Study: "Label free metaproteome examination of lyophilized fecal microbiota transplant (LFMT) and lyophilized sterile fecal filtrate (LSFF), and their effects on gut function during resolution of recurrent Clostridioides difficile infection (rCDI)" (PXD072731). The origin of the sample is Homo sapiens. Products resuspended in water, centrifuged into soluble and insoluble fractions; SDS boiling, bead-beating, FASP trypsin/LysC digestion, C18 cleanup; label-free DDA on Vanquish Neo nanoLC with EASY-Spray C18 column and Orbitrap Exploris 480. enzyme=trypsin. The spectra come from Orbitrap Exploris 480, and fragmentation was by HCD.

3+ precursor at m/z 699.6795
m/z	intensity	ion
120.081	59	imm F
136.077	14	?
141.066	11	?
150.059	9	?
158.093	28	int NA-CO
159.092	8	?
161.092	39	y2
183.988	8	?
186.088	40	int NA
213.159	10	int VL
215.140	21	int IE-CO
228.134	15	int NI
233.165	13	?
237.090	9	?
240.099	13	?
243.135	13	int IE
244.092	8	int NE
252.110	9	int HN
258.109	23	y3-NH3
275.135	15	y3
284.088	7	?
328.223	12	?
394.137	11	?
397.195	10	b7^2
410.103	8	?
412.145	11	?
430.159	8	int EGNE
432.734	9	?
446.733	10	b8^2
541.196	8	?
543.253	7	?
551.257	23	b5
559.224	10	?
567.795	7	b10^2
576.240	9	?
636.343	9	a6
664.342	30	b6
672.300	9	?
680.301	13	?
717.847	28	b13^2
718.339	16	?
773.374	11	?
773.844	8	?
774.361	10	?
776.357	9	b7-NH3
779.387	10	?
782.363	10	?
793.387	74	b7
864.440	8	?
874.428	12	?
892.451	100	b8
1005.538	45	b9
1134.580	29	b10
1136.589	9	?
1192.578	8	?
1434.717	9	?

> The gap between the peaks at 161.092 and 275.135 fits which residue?
Here the gap is 114.043, a match for asparagine (N) with its residue mass of 114.043.

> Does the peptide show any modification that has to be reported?
No, none to report.

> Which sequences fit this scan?
LGEHNIEVLEGNEQFINAA
P(correct): 0.99